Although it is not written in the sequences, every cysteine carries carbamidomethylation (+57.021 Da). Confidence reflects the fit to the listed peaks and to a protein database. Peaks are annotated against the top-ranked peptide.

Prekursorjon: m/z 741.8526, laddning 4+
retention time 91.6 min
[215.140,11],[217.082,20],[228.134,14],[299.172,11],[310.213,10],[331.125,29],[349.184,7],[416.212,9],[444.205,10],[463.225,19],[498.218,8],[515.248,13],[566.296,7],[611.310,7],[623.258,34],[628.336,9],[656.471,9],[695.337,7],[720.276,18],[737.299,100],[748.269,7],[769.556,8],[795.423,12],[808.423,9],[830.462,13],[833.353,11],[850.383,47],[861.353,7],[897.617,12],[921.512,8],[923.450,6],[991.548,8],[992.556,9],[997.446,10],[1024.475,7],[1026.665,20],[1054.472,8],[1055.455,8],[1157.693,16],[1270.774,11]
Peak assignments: 349.184 = y(3); 463.225 = y(4); 623.258 = y(5); 737.299 = y(6); 850.383 = y(7); 997.446 = y(8); 1054.472 = y(9); 217.082 = b(2); 331.125 = b(3); 444.205 = b(4); 515.248 = b(5); 628.336 = b(6); 720.276 = y(6)-NH3; 833.353 = y(7)-NH3; 498.218 = b(5)-NH3; 611.310 = b(6)-NH3; 416.212 = a(4); 228.134 = internal NL; 299.172 = internal NLA
First choice: SENLALIEEVTHVLDCSGFLNCNSSR (prob. 90%)
Mods: only the fixed ones; Molecular formula: C123H198N36O45S2; Calculated monoisotopic mass: 2963.3753 Da; Error: +2.0 ppm; Share of listed intensity explained: 65%; Cleavages seen: 12 of 25; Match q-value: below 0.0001; Precursor neutral mass: 2963.381 Da; Stretches of unproven order: S1-E2, I7-S17, S24-R26

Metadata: The proteins were cleaved with trypsin. Tandem mass spectra were obtained by HCD.